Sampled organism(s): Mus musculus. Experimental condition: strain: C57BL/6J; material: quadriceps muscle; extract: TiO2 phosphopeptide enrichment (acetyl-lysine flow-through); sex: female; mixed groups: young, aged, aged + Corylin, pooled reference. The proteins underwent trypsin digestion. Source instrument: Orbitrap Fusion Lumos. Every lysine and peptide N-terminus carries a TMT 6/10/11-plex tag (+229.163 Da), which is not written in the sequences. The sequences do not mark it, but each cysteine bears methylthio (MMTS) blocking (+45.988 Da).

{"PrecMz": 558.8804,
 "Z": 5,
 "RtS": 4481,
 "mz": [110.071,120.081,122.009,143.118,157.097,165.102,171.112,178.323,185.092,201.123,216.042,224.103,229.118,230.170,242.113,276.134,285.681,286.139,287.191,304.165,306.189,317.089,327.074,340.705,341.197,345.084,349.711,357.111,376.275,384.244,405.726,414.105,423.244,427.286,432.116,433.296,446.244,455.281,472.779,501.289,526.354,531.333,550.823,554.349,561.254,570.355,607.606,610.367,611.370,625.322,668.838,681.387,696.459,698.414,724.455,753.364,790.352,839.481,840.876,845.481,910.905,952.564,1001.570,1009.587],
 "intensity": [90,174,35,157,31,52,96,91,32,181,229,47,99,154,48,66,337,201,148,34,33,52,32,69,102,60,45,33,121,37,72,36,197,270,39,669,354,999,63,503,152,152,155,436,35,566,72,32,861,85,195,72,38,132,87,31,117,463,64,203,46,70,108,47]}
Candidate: GPAVGIDLGTTY[Phospho]SCVGVFQHGK
Match confidence: 0.85
Runners-up: GPAVGIDLGTT[Phospho]YSCVGVFQHGK, probability 0.05
The site of the modification is ambiguous.
Calculated mass: 2789.3688 Da
Matched intensity: 88%
Order taken from the database: none
Assigned peaks under the best match: Imm-H = 110.07, Imm-F = 120.08, AV-CO internal = 143.12, VG internal = 157.10, AV internal = 171.11, ID-CO internal = 201.12, Imm-Y(ph) = 216.04, ID internal = 229.12, cleaved tag = 230.17, FQ internal = 276.13, y3^2 = 285.68, GID internal = 286.14, b1 = 287.19, GVF internal = 304.17, TY[Phospho]-CO internal = 317.09, TY[Phospho]-H2O internal = 327.07, y4-NH3^2 = 341.20, TY[Phospho] internal = 345.08, y4^2 = 349.71, y1 = 376.28, b2 = 384.24, TY[Phospho]S-H2O internal = 414.11, y5^2 = 423.24, a3 = 427.29, TY[Phospho]S internal = 432.12, y2 = 433.30, b3 = 455.28, y6^2 = 472.78, y7^2 = 501.29, a4 = 526.35, y8^2 = 550.82, b4 = 554.35, y3 = 570.36, b5 = 611.37, y9^2 = 625.32, y10^2 = 668.84, y4-NH3 = 681.39, a6 = 696.46, y4 = 698.41, b6 = 724.46, y11^2 = 790.35, b7 = 839.48, y12^2 = 840.88, y5 = 845.48, y14-H2O^2 = 910.91, b8 = 952.56, y7 = 1001.57, b9 = 1009.59